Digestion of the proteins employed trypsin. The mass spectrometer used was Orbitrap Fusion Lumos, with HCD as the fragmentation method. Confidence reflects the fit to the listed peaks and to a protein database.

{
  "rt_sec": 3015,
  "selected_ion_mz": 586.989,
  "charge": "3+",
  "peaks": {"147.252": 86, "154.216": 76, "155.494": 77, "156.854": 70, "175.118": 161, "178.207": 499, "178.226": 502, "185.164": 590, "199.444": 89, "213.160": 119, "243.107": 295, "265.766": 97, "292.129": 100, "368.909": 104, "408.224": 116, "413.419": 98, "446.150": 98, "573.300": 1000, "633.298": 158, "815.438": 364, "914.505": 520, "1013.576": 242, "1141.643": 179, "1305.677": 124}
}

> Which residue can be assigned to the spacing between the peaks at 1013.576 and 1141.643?
Here the gap is 128.067, a match for glutamine (Q) with its residue mass of 128.059.

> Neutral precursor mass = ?
That works out to 1757.945 Da: (m/z − 1.00728) × 3.

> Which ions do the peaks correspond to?
y1 +R (175.12), y5 (573.30), y6 +K[GG] (815.44), y6(2+) (408.22), y7 +V (914.51), y8 +V (1013.58), y9 +Q (1141.64), b2 +VI (213.16), a2 (185.16), internal-NQ (243.11), internal-QY (292.13)

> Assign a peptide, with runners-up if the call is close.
{"VINQYQVVK[GG]PTAER": "almost certain, 99%"}

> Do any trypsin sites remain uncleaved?
Missed sites: 0.

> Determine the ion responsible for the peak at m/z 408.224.
At m/z 408.224 the ion is y6(2+), which denotes the last 6 residues (KPTAER), charge 2+.

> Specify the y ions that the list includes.
y1, y5, y6, y7, y8 and y9.

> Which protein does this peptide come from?
Ubiquitin carboxyl-terminal hydrolase 10 (USP10, Q14694), residues 772 to 785.